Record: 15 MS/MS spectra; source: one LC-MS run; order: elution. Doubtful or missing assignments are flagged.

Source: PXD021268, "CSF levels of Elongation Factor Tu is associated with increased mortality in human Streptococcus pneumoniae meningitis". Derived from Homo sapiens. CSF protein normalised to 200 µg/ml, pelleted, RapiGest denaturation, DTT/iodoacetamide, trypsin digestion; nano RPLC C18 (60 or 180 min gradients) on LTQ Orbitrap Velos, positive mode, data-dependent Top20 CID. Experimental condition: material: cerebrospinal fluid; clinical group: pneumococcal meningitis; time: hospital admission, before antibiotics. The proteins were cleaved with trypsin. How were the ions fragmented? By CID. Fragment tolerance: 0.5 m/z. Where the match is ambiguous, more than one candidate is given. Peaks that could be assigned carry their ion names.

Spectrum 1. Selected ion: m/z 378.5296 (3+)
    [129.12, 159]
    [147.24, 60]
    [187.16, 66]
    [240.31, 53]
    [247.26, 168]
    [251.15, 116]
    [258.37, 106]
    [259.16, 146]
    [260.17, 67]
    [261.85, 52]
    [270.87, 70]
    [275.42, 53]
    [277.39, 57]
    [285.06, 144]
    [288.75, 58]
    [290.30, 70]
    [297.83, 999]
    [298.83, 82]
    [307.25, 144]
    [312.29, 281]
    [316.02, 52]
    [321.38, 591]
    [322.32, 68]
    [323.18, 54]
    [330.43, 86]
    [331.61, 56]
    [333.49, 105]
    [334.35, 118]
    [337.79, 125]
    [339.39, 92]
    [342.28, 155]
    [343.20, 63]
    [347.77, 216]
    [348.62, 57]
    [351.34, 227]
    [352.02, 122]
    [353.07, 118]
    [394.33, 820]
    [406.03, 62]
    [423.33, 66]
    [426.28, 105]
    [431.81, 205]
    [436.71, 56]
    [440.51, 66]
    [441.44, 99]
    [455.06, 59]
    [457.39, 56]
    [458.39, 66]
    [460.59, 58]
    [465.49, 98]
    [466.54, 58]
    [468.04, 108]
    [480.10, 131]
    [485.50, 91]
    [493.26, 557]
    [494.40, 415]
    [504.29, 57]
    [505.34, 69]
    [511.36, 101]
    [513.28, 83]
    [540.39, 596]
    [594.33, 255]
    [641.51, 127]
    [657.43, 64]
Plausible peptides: no reliable match

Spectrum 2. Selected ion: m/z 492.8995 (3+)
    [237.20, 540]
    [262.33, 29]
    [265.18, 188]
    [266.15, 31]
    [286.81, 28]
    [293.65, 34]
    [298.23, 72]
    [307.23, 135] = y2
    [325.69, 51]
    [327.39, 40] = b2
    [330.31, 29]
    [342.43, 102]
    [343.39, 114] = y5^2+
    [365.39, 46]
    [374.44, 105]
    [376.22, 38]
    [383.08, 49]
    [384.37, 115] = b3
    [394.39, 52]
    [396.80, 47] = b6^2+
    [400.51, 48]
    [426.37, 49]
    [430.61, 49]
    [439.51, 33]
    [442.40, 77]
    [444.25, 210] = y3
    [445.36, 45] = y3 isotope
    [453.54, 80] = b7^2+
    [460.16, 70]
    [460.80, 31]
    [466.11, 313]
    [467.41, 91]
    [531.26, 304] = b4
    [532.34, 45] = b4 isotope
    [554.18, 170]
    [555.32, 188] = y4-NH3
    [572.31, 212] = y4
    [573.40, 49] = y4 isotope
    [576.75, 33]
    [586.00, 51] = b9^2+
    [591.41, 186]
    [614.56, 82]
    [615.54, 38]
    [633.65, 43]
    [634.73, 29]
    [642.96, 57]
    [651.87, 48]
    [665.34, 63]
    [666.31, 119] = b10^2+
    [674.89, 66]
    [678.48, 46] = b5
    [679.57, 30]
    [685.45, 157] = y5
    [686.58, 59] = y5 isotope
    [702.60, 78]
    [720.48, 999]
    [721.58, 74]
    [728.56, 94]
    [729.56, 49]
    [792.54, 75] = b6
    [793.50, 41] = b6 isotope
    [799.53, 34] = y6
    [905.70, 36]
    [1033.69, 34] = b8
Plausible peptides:
1. [Carbamidomethyl]-RLGM[Oxidation]FNIQHC[Carbamidomethyl]K - 70%

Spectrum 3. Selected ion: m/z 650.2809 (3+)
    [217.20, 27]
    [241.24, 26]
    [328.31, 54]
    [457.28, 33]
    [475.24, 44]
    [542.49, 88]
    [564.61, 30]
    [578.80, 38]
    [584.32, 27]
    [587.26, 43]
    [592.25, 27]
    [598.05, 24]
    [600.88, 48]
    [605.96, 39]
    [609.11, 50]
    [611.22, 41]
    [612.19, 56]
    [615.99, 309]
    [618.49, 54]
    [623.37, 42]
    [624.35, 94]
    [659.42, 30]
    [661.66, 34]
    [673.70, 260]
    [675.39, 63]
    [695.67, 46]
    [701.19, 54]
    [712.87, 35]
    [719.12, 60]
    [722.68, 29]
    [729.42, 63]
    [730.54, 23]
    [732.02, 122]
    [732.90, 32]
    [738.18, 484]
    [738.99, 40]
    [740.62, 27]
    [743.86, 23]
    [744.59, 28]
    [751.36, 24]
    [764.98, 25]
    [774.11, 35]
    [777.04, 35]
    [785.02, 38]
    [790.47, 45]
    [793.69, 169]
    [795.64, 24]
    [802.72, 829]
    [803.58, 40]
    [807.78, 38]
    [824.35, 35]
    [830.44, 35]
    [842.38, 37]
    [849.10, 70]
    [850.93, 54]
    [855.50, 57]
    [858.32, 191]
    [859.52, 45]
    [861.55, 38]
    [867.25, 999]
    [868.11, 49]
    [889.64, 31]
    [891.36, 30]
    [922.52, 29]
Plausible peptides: no confident match

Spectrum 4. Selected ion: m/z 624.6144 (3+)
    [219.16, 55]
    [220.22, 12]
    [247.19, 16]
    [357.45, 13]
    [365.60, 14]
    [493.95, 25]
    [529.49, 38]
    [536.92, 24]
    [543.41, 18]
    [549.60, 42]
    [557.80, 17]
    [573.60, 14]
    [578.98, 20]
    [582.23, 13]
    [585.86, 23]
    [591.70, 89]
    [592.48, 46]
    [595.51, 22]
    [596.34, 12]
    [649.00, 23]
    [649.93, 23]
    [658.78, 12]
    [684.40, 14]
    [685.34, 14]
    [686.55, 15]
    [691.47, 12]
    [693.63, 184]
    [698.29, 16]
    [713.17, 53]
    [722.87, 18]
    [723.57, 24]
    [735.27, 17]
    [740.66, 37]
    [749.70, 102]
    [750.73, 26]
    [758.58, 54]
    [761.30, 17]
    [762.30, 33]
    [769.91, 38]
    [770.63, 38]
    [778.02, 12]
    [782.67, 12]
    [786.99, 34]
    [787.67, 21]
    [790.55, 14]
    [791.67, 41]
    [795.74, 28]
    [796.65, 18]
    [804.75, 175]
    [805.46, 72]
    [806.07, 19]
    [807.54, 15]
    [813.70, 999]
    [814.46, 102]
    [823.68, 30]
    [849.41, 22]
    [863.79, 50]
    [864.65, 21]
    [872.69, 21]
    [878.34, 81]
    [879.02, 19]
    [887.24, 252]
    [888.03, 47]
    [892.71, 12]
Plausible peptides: unassigned

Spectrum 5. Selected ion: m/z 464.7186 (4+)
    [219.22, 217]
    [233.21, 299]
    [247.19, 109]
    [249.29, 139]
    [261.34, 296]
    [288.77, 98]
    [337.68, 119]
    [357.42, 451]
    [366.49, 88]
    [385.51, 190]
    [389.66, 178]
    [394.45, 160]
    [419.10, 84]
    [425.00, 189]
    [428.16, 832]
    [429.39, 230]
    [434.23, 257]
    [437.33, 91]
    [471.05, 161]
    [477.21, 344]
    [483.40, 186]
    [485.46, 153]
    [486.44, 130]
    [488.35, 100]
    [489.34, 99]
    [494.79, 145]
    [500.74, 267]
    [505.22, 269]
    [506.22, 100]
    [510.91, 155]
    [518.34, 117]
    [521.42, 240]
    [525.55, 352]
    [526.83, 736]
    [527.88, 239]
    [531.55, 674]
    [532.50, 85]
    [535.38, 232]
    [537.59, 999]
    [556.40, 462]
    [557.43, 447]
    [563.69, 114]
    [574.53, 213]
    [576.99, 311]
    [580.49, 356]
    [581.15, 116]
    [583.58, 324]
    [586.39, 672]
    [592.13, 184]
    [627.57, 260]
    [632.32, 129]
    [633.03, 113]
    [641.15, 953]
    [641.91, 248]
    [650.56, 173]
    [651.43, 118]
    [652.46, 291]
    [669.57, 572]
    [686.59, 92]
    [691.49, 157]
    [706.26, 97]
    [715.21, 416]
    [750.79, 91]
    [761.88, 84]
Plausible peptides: none found

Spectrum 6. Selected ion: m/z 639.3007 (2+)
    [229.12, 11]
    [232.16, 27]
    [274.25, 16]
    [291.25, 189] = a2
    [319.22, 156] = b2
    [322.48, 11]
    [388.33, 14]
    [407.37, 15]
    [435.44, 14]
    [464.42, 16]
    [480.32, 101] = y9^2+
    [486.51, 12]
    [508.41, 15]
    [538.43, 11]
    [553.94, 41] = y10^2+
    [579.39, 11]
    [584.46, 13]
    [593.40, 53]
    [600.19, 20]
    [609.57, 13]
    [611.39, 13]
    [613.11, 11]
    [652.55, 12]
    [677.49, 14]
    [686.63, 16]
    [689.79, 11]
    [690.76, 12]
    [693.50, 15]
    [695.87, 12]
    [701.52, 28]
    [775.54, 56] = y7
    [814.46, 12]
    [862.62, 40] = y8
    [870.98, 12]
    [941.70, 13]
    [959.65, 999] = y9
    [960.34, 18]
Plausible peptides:
1. [Carbamidomethyl]-NFPSPVDAAFR - 85%
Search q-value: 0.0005

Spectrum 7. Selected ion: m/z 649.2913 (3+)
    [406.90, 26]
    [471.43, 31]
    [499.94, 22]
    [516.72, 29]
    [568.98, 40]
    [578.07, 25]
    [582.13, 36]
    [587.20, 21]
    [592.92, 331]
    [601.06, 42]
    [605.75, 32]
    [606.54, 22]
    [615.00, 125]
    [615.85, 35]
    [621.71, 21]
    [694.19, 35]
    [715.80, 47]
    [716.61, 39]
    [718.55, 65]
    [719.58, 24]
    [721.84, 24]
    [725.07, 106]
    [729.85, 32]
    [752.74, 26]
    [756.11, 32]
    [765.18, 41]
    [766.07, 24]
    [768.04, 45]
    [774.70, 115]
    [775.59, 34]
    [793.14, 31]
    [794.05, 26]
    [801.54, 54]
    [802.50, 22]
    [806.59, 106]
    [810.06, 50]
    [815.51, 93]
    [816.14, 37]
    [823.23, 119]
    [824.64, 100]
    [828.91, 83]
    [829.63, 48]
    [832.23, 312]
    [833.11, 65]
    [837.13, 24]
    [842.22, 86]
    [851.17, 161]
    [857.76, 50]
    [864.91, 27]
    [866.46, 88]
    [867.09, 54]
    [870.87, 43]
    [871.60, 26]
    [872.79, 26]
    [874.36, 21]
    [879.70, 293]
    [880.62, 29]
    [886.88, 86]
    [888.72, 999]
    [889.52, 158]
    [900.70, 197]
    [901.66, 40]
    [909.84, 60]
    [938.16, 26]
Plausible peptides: no peptide assigned

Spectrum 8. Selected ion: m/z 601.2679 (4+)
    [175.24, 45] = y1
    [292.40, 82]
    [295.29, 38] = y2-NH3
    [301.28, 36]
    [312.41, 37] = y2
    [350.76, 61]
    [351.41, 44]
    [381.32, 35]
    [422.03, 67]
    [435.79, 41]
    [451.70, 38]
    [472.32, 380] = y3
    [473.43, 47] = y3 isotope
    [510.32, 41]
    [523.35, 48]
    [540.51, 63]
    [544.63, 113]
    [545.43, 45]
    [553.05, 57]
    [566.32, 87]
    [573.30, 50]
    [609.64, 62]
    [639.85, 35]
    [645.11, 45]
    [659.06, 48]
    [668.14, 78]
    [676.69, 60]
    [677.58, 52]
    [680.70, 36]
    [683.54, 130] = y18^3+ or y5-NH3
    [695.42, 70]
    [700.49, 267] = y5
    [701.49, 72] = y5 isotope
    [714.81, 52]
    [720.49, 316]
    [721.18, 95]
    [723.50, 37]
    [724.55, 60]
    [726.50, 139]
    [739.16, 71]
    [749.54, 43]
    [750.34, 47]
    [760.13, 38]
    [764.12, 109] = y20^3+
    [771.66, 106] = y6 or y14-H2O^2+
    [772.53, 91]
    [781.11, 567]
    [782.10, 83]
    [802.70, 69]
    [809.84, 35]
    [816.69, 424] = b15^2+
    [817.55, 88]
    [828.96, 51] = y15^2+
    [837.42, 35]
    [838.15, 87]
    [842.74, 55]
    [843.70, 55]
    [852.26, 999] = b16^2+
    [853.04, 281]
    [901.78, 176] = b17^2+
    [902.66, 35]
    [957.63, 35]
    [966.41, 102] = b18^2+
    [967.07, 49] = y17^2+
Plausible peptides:
1. LLQDEFPGIPSPLDAAVEC[Carbamidomethyl]HR plus a calcium ion in place of two protons (+37.947 Da), site not determined - 90%

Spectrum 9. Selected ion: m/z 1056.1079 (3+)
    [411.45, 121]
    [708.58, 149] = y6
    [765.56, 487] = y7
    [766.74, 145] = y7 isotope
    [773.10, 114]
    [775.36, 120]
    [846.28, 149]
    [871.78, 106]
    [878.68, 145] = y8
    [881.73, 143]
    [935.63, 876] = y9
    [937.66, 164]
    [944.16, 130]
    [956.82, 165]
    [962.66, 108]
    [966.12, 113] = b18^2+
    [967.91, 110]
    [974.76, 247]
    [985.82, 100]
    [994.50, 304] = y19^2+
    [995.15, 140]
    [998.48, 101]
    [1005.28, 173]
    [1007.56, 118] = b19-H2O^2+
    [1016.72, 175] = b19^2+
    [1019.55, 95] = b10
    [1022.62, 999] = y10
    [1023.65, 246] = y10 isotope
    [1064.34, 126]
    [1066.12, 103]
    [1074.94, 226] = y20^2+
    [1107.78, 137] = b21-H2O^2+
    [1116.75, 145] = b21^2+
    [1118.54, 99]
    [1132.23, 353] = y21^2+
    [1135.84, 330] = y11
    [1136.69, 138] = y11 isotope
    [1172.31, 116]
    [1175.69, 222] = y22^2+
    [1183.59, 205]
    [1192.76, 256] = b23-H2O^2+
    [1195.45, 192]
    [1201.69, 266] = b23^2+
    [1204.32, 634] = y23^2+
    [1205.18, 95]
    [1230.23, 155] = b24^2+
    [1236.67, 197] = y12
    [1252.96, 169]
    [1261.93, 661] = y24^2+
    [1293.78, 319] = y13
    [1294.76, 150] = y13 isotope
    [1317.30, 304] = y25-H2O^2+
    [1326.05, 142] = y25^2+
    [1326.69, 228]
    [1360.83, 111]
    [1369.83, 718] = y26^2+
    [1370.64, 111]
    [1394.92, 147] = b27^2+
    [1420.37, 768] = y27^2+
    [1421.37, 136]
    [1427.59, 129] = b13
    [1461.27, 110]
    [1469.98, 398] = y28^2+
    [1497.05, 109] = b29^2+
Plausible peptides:
1. EVVTSEDGSDC[Carbamidomethyl]PEAM[Oxidation]DLGTLSGIGTLDGFR with a sodium ion in place of a proton (+21.982 Da); the site is not settled - 90%

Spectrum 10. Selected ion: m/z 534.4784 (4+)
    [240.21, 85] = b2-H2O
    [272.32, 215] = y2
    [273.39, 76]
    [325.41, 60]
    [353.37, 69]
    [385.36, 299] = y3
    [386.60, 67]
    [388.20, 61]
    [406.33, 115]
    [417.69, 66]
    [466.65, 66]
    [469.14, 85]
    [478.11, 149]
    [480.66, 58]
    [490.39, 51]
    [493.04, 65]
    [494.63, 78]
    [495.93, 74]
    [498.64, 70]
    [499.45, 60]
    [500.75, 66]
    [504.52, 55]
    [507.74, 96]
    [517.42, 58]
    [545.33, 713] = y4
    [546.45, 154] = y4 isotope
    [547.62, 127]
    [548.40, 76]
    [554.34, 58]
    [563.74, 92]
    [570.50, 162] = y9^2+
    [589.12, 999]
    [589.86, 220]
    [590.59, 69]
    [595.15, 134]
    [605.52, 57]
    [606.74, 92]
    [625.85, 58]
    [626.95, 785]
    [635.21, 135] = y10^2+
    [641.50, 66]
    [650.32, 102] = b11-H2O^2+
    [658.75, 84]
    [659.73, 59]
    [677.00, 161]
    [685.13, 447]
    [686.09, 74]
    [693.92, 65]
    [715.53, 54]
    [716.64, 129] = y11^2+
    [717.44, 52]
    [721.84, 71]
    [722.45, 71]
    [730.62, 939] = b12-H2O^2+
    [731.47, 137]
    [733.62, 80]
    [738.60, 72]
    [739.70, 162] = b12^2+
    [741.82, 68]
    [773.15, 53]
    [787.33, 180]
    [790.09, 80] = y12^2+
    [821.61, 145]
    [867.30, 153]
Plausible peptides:
1. EQLGEFYEALDC[Carbamidomethyl]LC[Carbamidomethyl]IPR, carrying a sodium ion in place of a proton (+21.982 Da) at an undetermined site - 90%

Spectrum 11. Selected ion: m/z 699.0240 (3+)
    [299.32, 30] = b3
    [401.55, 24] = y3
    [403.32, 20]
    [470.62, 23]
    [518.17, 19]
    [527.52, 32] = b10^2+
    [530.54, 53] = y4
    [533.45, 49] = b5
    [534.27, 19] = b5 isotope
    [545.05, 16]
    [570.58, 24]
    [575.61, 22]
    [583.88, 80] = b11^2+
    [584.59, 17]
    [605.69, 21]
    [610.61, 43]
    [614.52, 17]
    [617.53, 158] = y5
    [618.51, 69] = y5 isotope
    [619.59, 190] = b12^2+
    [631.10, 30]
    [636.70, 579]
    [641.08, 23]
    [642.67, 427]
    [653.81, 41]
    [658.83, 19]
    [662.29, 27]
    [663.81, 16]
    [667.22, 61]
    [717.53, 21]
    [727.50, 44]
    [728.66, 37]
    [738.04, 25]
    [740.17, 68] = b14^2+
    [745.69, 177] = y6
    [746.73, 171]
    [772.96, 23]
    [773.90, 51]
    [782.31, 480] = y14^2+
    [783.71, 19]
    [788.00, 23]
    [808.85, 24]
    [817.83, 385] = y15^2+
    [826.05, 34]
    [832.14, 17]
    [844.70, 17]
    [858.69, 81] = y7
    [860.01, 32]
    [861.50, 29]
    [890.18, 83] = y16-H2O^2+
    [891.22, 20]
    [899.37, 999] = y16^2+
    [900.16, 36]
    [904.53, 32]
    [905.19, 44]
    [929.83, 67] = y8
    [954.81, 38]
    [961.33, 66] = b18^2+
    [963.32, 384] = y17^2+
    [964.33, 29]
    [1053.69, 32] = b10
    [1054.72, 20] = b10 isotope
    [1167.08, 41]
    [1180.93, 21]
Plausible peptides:
1. GLQYAAQEGLLALQSELLR + a sodium ion in place of a proton (+21.982 Da) (site open) - 90%

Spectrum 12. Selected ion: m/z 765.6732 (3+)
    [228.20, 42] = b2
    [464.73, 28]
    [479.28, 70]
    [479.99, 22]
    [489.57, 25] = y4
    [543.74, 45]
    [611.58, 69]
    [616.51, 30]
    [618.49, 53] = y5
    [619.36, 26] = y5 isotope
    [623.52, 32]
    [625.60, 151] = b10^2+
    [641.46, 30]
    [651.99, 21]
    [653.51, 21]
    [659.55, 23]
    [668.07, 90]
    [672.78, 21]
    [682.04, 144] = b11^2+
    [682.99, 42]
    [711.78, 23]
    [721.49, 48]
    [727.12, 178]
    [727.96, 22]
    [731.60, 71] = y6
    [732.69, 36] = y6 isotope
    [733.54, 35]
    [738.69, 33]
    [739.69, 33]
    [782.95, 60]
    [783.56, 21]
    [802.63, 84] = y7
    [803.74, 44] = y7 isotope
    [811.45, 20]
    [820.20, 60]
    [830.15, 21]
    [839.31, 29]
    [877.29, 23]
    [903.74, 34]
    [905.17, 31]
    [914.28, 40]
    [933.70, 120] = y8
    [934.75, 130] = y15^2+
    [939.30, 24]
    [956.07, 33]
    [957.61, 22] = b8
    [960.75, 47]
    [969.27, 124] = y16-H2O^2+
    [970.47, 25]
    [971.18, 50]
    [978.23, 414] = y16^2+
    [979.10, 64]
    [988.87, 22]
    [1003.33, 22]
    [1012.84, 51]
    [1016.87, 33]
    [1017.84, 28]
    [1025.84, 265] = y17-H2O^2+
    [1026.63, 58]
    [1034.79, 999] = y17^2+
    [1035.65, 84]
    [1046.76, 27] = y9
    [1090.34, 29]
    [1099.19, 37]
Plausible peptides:
1. VQLSNDFDEYIMAIEQTIK with a potassium ion in place of a proton (+37.956 Da) (unlocalised) - 90%

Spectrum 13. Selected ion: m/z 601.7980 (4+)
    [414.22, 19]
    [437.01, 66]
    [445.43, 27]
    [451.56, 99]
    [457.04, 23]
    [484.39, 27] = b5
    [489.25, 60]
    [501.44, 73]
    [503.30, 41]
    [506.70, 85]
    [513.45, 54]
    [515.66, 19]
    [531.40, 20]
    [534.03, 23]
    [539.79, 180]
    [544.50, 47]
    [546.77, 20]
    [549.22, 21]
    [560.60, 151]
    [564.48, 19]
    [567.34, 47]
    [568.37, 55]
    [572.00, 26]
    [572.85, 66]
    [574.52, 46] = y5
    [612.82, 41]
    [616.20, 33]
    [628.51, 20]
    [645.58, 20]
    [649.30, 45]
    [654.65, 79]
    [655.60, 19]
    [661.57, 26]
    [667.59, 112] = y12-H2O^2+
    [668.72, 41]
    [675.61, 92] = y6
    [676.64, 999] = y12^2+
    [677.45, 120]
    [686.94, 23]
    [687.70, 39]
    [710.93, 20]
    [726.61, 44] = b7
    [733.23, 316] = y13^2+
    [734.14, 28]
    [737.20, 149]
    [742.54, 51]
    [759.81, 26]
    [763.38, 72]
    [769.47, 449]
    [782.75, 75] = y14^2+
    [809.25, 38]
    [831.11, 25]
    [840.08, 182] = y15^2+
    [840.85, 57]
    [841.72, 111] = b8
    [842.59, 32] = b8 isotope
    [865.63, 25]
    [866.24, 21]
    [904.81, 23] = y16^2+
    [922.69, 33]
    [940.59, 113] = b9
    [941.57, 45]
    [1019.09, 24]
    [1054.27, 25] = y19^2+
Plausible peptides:
1. VPTADLEDVLPLAEDITNILSK with a potassium ion in place of a proton (+37.956 Da) (unlocalised) - 40%

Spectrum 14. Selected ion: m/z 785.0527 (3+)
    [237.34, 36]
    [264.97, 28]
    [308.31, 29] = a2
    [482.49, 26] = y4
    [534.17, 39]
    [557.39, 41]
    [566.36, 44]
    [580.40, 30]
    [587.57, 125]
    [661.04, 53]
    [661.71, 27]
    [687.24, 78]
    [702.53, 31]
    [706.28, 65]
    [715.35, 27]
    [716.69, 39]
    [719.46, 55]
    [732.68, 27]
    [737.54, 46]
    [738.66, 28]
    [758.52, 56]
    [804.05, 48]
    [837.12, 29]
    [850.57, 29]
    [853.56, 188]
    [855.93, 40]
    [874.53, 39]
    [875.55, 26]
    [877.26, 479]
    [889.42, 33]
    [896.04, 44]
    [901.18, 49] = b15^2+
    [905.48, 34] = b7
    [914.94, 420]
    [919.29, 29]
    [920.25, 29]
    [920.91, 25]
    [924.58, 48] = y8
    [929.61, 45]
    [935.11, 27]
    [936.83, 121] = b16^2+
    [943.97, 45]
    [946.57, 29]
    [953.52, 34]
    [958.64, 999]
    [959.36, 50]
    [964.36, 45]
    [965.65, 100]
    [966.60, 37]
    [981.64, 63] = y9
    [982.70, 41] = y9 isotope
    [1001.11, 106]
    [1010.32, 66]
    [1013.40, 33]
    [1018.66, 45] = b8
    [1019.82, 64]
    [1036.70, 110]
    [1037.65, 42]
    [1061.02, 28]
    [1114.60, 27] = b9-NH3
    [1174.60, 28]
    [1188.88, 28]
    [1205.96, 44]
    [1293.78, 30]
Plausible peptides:
1. [Carbamidomethyl]-DYNLNDILLQLGIEEAFTSK - 35%

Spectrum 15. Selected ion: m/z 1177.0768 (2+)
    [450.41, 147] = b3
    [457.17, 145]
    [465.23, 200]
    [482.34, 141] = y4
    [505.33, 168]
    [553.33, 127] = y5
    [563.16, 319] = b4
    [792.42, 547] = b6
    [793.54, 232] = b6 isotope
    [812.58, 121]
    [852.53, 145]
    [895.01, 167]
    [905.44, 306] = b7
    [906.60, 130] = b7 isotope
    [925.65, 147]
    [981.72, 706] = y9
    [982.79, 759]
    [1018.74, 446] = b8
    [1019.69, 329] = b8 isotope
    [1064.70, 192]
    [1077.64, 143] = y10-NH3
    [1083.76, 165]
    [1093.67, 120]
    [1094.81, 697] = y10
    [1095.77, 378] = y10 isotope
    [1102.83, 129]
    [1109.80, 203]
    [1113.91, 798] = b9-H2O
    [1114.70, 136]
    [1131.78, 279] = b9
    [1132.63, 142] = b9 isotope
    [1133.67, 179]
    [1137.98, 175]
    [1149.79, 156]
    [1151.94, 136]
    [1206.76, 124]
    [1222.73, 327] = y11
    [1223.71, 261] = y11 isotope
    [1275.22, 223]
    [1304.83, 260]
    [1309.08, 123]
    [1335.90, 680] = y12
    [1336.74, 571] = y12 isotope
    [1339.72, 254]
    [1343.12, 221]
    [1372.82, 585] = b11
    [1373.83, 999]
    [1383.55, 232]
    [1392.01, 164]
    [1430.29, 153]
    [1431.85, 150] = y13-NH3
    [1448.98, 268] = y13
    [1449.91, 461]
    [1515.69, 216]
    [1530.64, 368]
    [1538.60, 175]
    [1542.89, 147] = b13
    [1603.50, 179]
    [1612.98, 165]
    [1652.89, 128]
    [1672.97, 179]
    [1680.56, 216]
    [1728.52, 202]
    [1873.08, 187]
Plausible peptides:
1. [Carbamidomethyl]-DYNLNDILLQLGIEEAFTSK - 75%